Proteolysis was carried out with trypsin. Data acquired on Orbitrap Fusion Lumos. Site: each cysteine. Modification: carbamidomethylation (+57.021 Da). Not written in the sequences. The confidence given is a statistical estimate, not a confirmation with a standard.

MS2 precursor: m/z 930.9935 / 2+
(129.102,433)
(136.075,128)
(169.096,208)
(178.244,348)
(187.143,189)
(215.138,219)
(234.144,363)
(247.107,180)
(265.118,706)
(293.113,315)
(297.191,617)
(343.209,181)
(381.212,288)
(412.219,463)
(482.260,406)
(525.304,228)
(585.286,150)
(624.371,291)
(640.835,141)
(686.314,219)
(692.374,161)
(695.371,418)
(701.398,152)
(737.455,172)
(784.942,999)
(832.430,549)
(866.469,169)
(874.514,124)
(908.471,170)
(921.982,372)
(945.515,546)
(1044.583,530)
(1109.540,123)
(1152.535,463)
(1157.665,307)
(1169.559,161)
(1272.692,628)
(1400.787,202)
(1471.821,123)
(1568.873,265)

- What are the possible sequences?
  EYPAKDIVLHNVTFSK (secure)

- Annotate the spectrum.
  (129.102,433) y1-H2O
(136.075,128) immonium Y
(169.096,208) internal-PA
(178.244,348) ?
(187.143,189) ?
(215.138,219) ?
(234.144,363) y2
(247.107,180) ?
(265.118,706) a2
(293.113,315) b2
(297.191,617) internal-PAK
(343.209,181) ?
(381.212,288) y3
(412.219,463) internal-PAKD
(482.260,406) y4
(525.304,228) internal-PAKDI
(585.286,150) ?
(624.371,291) internal-PAKDIV
(640.835,141) b11++
(686.314,219) b6-H2O
(692.374,161) ?
(695.371,418) y6
(701.398,152) ?
(737.455,172) ?
(784.942,999) y14++
(832.430,549) y7
(866.469,169) y15++
(874.514,124) ?
(908.471,170) ?
(921.982,372) p-H2O++
(945.515,546) y8
(1044.583,530) y9
(1109.540,123) ?
(1152.535,463) ?
(1157.665,307) y10
(1169.559,161) ?
(1272.692,628) y11
(1400.787,202) y12
(1471.821,123) y13
(1568.873,265) y14

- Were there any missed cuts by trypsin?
  The count is 1, after K5.

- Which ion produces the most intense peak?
  The peak at m/z 784.942 comes from y14++, that is, the last 14 residues (PAKDIVLHNVTFSK), charge 2+.